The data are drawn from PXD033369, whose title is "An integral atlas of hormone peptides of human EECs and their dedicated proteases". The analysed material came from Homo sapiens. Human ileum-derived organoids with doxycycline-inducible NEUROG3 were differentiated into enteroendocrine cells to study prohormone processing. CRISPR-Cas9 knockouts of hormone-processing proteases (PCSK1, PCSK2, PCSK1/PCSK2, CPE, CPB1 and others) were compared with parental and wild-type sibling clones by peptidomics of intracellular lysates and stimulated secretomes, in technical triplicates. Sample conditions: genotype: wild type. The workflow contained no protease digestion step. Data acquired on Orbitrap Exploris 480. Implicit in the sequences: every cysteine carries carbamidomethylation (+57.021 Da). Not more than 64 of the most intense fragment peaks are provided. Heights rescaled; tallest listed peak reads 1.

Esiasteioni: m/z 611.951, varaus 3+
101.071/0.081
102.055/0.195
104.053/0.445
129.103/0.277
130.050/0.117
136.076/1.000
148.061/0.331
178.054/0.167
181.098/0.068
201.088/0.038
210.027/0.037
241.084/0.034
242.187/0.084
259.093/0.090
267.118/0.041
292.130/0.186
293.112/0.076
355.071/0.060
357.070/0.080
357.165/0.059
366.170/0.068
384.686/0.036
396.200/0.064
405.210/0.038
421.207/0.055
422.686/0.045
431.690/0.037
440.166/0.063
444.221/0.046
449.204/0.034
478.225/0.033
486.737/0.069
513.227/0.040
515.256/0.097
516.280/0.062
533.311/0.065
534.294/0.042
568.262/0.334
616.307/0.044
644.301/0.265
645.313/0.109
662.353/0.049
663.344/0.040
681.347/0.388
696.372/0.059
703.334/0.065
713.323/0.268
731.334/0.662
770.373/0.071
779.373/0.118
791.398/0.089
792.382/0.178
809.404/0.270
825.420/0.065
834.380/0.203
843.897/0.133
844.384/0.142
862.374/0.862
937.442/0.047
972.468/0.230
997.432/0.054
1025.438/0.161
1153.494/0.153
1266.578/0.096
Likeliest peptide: SRAEAESMYQIKYEE (confident, 99%)
Molecular formula: C78H120N20O29S
Theoretical neutral mass: 1832.8251 Da
Share of listed intensity explained: 85%
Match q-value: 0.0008
Taxon: Homo sapiens
Observed mass: 1832.831 Da
Identified fragments:
* 148.061 = y1
* 440.166 = y3
* 568.262 = y4
* 681.347 = y5
* 809.404 = y6
* 405.210 = y6²⁺
* 972.468 = y7
* 486.737 = y7²⁺
* 444.221 = b4
* 515.256 = b5
* 644.301 = b6
* 731.334 = b7
* 366.170 = b7²⁺
* 862.374 = b8
* 431.690 = b8²⁺
* 1025.438 = b9
* 513.227 = b9²⁺
* 1153.494 = b10
* 1266.578 = b11
* 779.373 = b13²⁺
* 843.897 = b14²⁺
* 130.050 = y1-H2O
* 259.093 = y2-H2O
* 791.398 = y6-H2O
* 792.382 = y6-NH3
* 396.200 = y6-H2O²⁺
* 478.225 = y7-NH3²⁺
* 713.323 = b7-H2O
* 357.165 = b7-H2O²⁺
* 422.686 = b8-H2O²⁺
* 770.373 = b13-H2O²⁺
* 616.307 = a6
* 703.334 = a7
* 834.380 = a8
* 201.088 = internal-AE
* 242.187 = internal-IK
* 292.130 = internal-YQ
* 293.112 = internal-YE
* 421.207 = internal-KYE
* 533.311 = internal-YQIK
* 534.294 = internal-IKYE
* 101.071 = imm(Q)
* 102.055 = imm(E)
* 104.053 = imm(M)
* 136.076 = imm(Y)